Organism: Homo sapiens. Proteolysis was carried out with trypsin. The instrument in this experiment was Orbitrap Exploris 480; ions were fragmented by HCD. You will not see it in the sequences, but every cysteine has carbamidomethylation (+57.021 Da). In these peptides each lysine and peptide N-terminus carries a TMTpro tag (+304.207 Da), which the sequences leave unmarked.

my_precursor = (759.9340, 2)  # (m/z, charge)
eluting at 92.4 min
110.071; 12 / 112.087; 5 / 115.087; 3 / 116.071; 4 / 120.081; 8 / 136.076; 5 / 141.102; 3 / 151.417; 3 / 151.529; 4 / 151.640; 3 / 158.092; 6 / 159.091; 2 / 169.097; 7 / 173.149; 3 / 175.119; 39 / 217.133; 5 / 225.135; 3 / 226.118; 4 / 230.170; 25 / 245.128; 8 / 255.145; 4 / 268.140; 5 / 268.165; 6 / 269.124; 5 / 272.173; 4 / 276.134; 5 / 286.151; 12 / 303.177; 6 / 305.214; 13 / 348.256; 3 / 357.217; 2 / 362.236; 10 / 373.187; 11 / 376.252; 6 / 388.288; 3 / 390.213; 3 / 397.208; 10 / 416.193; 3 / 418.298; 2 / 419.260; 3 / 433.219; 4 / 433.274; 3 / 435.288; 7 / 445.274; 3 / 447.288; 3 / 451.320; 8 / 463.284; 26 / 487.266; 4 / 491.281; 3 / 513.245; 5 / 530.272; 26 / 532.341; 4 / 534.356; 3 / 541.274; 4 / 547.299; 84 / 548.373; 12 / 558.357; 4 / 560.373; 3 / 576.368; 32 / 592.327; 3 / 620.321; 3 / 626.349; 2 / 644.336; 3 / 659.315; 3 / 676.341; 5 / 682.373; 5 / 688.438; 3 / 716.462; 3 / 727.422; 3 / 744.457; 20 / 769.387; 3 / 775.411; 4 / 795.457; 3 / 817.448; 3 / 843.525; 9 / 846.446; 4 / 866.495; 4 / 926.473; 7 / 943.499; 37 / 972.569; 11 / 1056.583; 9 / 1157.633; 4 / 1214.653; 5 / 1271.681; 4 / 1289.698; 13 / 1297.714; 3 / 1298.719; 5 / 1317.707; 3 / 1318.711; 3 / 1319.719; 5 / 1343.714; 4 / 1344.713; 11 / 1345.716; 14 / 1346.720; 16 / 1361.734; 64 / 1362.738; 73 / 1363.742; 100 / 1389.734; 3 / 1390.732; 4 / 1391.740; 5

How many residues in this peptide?
Number of residues: 11.

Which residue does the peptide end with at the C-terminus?
Arginine, written R.

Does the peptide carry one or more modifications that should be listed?
No, there is none to report.

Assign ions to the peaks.
y1 at 175.119, y2 at 303.177, y4 at 547.299, y5 at 676.341, y6 at 775.411, y7 at 846.446, y8 at 943.499, y9 at 1056.583, y10 at 1157.633, b1 at 362.236, b2 at 463.284, b3 at 576.368, b5 at 744.457, b6 at 843.525, b7 at 972.569, y1-NH3 at 158.092, y2-NH3 at 286.151, y3-NH3 at 433.219, y4-NH3 at 530.272, y5-NH3 at 659.315, y8-NH3 at 926.473, b2-H2O at 445.274, b3-H2O at 558.357, a2 at 435.288, a3 at 548.373, a5 at 716.462, internal PAV at 268.165, internal PFQ at 373.187, internal PAVE at 397.208, immonium R-NH3 at 112.087, immonium F at 120.081, intact tag at 305.214

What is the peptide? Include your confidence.
GTLPAVEPFQR
Reliability: 99%